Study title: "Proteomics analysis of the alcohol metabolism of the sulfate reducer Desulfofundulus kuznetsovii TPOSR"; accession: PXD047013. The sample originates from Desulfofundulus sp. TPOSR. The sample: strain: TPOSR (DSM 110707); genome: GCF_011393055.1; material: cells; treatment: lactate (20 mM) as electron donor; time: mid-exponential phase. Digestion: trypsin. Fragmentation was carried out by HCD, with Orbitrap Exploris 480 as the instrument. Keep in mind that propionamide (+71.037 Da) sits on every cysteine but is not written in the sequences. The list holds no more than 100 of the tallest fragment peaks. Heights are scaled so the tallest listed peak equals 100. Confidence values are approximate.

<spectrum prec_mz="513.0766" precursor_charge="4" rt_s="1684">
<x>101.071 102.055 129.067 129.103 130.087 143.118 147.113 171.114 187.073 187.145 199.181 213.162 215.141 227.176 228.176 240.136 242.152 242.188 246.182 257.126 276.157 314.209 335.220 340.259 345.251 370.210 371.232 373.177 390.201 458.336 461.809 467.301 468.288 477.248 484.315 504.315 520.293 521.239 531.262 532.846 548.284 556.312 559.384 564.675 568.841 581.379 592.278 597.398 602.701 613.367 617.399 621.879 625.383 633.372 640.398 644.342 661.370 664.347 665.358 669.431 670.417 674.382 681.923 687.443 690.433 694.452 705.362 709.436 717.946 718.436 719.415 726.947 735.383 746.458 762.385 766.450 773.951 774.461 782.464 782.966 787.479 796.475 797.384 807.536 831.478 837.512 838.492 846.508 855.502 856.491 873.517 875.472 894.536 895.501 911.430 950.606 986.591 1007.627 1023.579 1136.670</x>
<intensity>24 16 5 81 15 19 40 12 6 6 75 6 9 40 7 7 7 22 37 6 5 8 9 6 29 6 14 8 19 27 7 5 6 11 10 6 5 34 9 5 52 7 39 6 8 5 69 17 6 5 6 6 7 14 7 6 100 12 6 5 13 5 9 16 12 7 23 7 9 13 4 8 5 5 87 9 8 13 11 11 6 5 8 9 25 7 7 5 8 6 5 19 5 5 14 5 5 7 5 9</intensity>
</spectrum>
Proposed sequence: ILLKEPIKQLGEQTLVVK, probability 99%
Formula: C95H169N23O26; Mass error: +8.0 ppm; Explained intensity: 44%; Cleavages seen: 14 of 17; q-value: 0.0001; Source protein: Large ribosomal subunit protein bL9 (rplI, A0A1M6D412); Residues: 115-132
Identified fragments: 101.071 = imm Q; 102.055 = imm E; 129.103 = y1-H2O; 130.087 = y1-NH3; 147.113 = y1; 199.181 = a2; 227.176 = b2; 246.182 = y2; 314.209 = internal-TLV; 335.220 = y6-H2O^2; 340.259 = b3; 345.251 = y3; 371.232 = internal-LKE; 458.336 = y4; 467.301 = internal-PIKQ; 484.315 = internal-LLKE; 559.384 = y5; 597.398 = b5; 613.367 = y11-NH3^2; 617.399 = b11^2; 621.879 = y11^2; 669.431 = y6-H2O; 670.417 = y6-NH3; 681.923 = b12^2; 687.443 = y6; 694.452 = b6; 717.946 = y13-H2O^2; 718.436 = y13-NH3^2; 726.947 = y13^2; 782.464 = y14-H2O^2; 782.966 = y14-H2O^2 isotope; 787.479 = b14-H2O^2; 796.475 = b14^2; 807.536 = b7; 846.508 = y15-H2O^2; 856.491 = y8-NH3; 873.517 = y8; 986.591 = y9
Probable co-eluting peptide: KYNAAIIGLAMNEK (3+), giving 276.157 = y2; 390.201 = y3; 477.248 = b4; 521.239 = y4; 548.284 = b5; 592.278 = y5; 661.370 = b6; 705.362 = y6; 762.385 = y7; 831.478 = b8; 875.472 = y8